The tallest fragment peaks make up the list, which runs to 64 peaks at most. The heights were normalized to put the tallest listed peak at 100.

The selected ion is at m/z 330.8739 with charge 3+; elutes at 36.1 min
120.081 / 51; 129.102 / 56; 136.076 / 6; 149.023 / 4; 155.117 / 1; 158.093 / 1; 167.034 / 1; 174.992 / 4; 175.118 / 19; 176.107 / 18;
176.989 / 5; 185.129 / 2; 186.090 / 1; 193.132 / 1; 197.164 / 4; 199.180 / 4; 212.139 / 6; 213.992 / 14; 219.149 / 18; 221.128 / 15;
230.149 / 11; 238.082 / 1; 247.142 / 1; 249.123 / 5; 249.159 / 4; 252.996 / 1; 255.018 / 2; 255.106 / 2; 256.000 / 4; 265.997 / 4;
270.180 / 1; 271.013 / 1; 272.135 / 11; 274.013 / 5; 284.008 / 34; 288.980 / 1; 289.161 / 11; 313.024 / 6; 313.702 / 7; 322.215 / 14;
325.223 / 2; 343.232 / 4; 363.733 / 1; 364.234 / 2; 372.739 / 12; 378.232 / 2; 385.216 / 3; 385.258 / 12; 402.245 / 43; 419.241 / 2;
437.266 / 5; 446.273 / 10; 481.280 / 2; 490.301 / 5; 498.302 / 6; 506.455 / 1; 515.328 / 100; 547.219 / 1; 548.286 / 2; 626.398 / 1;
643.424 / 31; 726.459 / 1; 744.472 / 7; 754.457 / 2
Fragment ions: imm(F) (120.081) | y1-NH3 (158.093) | y1 (175.118) | int TK-H2O (212.139) | a2 (219.149) | int FT-CO (221.128) | int TK (230.149) | b2 (247.142) | int FT (249.123) | y2-NH3 (272.135) | y2 (289.161) | y5-NH3^2 (313.702) | y5^2 (322.215) | int TKL-H2O (325.223) | int TKL (343.232) | y6-H2O^2 (363.733) | y6^2 (372.739) | y3-NH3 (385.216) | y3 (402.245) | y7-H2O^2 (437.266) | y7^2 (446.273) | int FTKL (490.301) | y4-NH3 (498.302) | y4 (515.328) | y5-NH3 (626.398) | y5 (643.424) | y6-H2O (726.459) | y6 (744.472)
Leading candidate: VFTKLINR [0.99]
Modifications: none
Theoretical neutral mass: 989.6022 Da
Mass error: -2.3 ppm
Matched intensity: 66%
Source protein: Stress-70 protein, mitochondrial (HSPA9, P38646)
Taxon: Homo sapiens
Order not fixed by the main ion series: none

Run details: This one is from Homo sapiens. Which fragmentation method? HCD.